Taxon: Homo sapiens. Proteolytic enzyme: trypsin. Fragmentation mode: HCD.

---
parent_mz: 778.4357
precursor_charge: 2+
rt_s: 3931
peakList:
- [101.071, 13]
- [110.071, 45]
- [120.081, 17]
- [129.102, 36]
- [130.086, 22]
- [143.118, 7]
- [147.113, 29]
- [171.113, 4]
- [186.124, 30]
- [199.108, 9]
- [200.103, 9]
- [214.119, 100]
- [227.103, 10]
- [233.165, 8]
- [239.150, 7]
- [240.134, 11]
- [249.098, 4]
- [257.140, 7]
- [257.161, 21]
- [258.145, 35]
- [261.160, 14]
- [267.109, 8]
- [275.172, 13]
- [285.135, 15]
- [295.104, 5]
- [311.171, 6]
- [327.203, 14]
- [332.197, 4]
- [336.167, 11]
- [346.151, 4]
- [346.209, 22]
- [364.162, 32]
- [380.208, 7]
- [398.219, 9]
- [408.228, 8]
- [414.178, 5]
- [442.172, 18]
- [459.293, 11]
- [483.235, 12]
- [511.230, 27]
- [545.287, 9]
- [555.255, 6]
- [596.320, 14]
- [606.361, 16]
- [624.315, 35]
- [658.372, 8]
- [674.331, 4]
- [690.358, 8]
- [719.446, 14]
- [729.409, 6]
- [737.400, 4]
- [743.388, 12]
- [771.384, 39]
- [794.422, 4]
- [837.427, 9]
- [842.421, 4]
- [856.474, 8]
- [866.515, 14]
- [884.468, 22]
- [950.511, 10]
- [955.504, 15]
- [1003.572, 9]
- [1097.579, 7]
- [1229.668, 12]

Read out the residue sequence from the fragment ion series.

A neutral mass of 1554.857 Da follows from the precursor at m/z 778.4357 with charge 2+.

y ladder, read from the C-terminal end, beginning with water plus a proton (19.018):
y1 147.113: +128.095 = K
y2 275.172: +128.059 = Q
y3 346.209: +71.037 = A
y4 459.293: +113.084 = L/I
y5 606.361: +147.068 = F
y6 719.446: +113.085 = L/I
y7 866.515: +147.069 = F
y8 1003.572: +137.057 = H
y10 1229.668: +226.096 = a gap that may be E + P (this step gives no order)
Last y ion to MH+: 326.20 = a gap, not read here

b ladder from the N-terminus, baseline proton = 1.007:
b2 214.119: +213.112 = a gap that may be G + R, or N + V (this step gives no order)
b3 327.203: +113.084 = L/I
b ion 690.358: +363.155 = a gap, not read here
b ion 837.427: +147.069 = F
b ion 950.511: +113.084 = L/I
b ion 1097.579: +147.068 = F

So far the sequence reads <213.112>L<226.096>HFLFLAQK, with masses in place of the unread parts. L = Leu or Ile.

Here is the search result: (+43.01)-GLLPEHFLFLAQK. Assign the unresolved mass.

(+43.01)-GL accounts for the 213.112 gap (calc. 213.111).
PE accounts for the 226.096 gap (calc. 226.095).
Total: 1554.856 Da calculated, 1554.857 Da from the precursor.

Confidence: 99%
Interpreted peaks:
Imm-Q	101.071
Imm-H	110.071
Imm-F	120.081
y1-H2O	129.102
y1-NH3	130.086
y1	147.113
a2	186.124
int(PE-CO)	199.108
int(AQ)	200.103
b2	214.119
int(PE)	227.103
int(FL-CO)	233.165
int(EH-H2O)	249.098
int(HF-CO)	257.140
y2-H2O	257.161
y2-NH3	258.145
int(FL)	261.160
int(EH)	267.109
y2	275.172
int(HF)	285.135
b3	327.203
int(FLA)	332.197
int(PEH-H2O)	346.151
y3	346.209
int(PEH)	364.162
int(HFL)	398.219
int(FLF)	408.228
int(EHF)	414.178
y4	459.293
int(PEHF)	511.230
int(HFLF)	545.287
y5	606.361
int(PEHFL)	624.315
b6	690.358
y6	719.446
int(PEHFLF)	771.384
b7	837.427
y7	866.515
b8	950.511
y8	1003.572
b9	1097.579
y10	1229.668